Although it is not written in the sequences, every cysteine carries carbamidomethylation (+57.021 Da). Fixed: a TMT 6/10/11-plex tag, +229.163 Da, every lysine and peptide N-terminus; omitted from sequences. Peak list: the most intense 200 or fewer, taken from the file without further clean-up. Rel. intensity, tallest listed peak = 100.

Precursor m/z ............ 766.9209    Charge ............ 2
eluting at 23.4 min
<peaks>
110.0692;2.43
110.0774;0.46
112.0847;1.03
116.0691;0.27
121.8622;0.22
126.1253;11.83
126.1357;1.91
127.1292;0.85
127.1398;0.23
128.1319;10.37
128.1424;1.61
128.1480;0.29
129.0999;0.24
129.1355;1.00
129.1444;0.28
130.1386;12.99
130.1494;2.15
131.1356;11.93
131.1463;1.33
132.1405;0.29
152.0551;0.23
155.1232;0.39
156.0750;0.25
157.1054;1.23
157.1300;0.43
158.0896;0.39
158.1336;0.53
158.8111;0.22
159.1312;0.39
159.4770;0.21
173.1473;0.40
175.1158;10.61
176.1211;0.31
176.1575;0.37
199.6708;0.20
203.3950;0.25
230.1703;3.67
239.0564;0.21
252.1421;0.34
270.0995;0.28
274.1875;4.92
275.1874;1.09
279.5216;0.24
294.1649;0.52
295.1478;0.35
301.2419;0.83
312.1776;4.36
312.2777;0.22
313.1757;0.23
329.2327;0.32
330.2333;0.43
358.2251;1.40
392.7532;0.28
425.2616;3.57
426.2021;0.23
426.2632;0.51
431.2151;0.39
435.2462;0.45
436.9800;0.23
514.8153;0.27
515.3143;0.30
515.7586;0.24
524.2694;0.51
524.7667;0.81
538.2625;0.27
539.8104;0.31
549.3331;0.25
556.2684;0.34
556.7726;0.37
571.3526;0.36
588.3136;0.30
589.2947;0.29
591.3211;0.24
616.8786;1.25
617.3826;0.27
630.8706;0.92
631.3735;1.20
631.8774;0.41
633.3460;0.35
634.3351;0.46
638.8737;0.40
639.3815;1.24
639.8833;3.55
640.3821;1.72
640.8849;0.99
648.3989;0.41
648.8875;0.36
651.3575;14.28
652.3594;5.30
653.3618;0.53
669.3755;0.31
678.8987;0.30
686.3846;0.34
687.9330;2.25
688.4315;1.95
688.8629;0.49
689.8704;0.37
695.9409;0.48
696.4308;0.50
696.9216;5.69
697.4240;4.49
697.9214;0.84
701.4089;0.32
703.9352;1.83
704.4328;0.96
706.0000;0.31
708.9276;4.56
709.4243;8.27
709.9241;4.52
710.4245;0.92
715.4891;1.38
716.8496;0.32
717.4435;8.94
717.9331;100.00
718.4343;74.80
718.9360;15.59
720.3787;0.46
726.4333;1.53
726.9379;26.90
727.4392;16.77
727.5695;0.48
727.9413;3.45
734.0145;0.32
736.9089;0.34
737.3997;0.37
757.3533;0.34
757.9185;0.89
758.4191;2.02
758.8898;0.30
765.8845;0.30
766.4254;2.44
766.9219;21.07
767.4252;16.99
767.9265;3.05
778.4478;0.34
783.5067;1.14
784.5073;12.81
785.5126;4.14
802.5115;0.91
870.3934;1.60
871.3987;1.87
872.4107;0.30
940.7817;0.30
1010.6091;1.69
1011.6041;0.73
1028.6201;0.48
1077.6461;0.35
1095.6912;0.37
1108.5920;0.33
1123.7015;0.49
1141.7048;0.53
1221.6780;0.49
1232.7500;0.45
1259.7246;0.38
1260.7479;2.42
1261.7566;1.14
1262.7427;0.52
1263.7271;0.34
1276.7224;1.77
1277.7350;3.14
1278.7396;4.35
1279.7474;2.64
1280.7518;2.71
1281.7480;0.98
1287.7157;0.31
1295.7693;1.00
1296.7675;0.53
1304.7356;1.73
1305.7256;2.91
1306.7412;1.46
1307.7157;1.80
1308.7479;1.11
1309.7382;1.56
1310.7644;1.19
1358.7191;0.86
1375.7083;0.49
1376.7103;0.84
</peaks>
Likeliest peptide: QKS(ph)PEIHR [almost certain, 99%]
Chemical formula: C58[13C]8H112N17[15N]2O20P | Error: -0.3 ppm | Intensity explained: 68% | Cleavages seen: 6 of 7 | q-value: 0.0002 | Protein: Bcl-2-associated transcription factor 1 (Bclaf1, Q8K019) | Location: 644-651 | Organism: Mus musculus
Annotation: 110.0692 = imm H, 126.1253 = reporter ion, 126.1357 = reporter ion, 127.1292 = reporter ion, 127.1398 = reporter ion, 128.1319 = reporter ion, 128.1424 = reporter ion, 129.1355 = reporter ion, 129.1444 = reporter ion, 130.1386 = reporter ion, 131.1356 = reporter ion, 131.1463 = reporter ion, 132.1405 = reporter ion 13C, 158.0896 = y1-NH3, 175.1158 = y1, 176.1211 = y1 13C, 230.1703 = intact tag, 294.1649 = y2-H2O, 295.1478 = y2-NH3, 312.1776 = y2, 330.2333 = a1, 358.2251 = b1, 425.2616 = y3, 426.2632 = y3 13C, 588.3136 = y7²⁺, 630.8706 = b7-H3PO4²⁺, 631.3735 = b7-H3PO4²⁺ 13C, 631.8774 = b7-H3PO4²⁺ 13C2, 633.3460 = y5-H2O, 634.3351 = y5-NH3, 651.3575 = y5, 652.3594 = y5 13C, 653.3618 = y5 13C2, 715.4891 = b2, 717.9331 = prec-H3PO4²⁺, 718.4343 = prec-H3PO4²⁺ 13C, 718.9360 = prec-H3PO4²⁺ 13C2, 720.3787 = y6-H3PO4, 757.9185 = prec-H2O²⁺, 758.4191 = prec-NH3²⁺, 766.9219 = prec²⁺, 767.4252 = prec²⁺ 13C, 767.9265 = prec²⁺ 13C2, 784.5073 = b3-H3PO4, 785.5126 = b3-H3PO4 13C, 1010.6091 = b5-H3PO4, 1011.6041 = b5-H3PO4 13C, 1077.6461 = y7-H3PO4, 1108.5920 = b5, 1123.7015 = b6-H3PO4, 1221.6780 = b6, 1260.7479 = b7-H3PO4, 1261.7566 = b7-H3PO4 13C, 1358.7191 = b7

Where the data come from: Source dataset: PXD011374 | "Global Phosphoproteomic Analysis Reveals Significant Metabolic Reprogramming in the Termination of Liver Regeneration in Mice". The sample was sourced from Mus musculus. Experimental condition: material: liver; extract: phosphopeptides (IMAC enrichment). enzyme=trypsin. Setup: Q Exactive Plus, HCD.